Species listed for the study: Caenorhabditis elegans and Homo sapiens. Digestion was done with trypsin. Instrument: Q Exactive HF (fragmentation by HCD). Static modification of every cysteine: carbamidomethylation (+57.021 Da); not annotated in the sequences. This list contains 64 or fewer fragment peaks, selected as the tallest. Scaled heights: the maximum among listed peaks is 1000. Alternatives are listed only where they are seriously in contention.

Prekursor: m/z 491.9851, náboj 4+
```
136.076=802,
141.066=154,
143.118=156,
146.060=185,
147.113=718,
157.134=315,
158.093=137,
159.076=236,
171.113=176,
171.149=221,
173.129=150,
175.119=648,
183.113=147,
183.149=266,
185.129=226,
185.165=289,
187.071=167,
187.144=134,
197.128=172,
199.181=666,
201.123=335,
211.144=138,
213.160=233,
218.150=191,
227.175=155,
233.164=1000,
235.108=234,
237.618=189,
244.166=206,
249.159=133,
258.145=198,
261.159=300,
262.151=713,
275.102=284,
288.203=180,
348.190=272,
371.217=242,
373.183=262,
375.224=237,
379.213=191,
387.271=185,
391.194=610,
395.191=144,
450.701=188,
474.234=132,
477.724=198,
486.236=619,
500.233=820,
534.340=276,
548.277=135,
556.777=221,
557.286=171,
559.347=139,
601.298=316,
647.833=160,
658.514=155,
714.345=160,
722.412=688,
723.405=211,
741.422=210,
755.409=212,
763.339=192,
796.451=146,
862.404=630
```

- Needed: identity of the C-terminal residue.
  That is arginine (R).

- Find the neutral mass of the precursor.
  Applying (m/z − 1.00728) × 4 yields 1963.911 Da.

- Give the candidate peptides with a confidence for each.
  VTREDFNHLISDM[+15.9949]ESR
Assignment confidence: very strong, 99%

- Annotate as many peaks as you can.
  b8(2+) 500.233, y2 262.151, y1 175.119, b7 862.404, y3 391.194, b2 201.123, b5 601.298, y3-H2O 373.183, b9(2+) 556.777, b12(2+) 714.345, b11-H2O(2+) 647.833, a2 173.129, b2-H2O 183.113, y1-NH3 158.093

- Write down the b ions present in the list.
  b2, b5, b7, b8, b9 and b12.